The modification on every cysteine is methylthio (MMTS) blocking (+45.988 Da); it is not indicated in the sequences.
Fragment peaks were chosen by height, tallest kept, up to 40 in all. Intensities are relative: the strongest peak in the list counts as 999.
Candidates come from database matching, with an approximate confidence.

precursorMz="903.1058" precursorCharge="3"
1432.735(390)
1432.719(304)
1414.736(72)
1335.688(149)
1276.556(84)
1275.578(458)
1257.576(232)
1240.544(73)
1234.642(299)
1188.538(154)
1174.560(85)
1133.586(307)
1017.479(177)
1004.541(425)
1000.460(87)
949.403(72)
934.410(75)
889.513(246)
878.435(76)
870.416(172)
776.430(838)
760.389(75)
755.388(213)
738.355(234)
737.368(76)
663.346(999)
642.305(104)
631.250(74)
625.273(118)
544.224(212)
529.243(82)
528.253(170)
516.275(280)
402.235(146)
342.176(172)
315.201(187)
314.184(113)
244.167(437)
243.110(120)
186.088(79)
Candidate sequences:
* GQGVWNLDFGNSPTTEDLIFNSAPK: 99%
Elemental formula: C121H179N31O40; Theoretical neutral mass: 2706.2926 Da; Share of listed intensity explained: 91%; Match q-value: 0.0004; Source protein: 2-oxoisovalerate dehydrogenase subunit alpha (Tb10.70.7550, Q38CH4); Position in protein: 19-43; Protein's organism: Trypanosoma brucei; Precursor neutral mass: 2706.296 Da; Stretches of unproven order: G1-Q2, G10-N11, P24-K25
Identified fragments:
186.09 b2
243.11 b3
244.17 y2
314.18 a4
315.20 y3
342.18 b4
402.24 y4
516.28 y5
528.25 b5
529.24 WNLD internal
544.22 PTTED internal
625.27 b6-NH3
642.31 b6
663.35 y6
737.37 b7-H2O
738.36 b7-NH3
755.39 b7
760.39 y14++
776.43 y7
870.42 b8
889.51 y8
1000.46 b9-NH3
1004.54 y9
1017.48 b9
1133.59 y10
1174.56 y21-H2O++
1188.54 b11
1234.64 y11
1257.58 b12-H2O
1275.58 b12
1335.69 y12
1414.74 y13-H2O
1432.74 y13

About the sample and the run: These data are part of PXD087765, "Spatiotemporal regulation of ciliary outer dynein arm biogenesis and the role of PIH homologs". Species: Trypanosoma brucei. The study examines how PIH proteins, acting as cytoplasmic assembly factors, contribute to outer dynein arm assembly in Trypanosoma brucei. Proximity labelling (BioID) of four PIH proteins was performed, and cytosolic outer dynein arm complexes were pulled down via YFP-tagged intermediate chain IC1 from wild-type and PIH1D1 RNAi-depleted cells (72 h induction) to identify interactors. For digestion, trypsin was used. Mass spectrometer: TripleTOF 5600.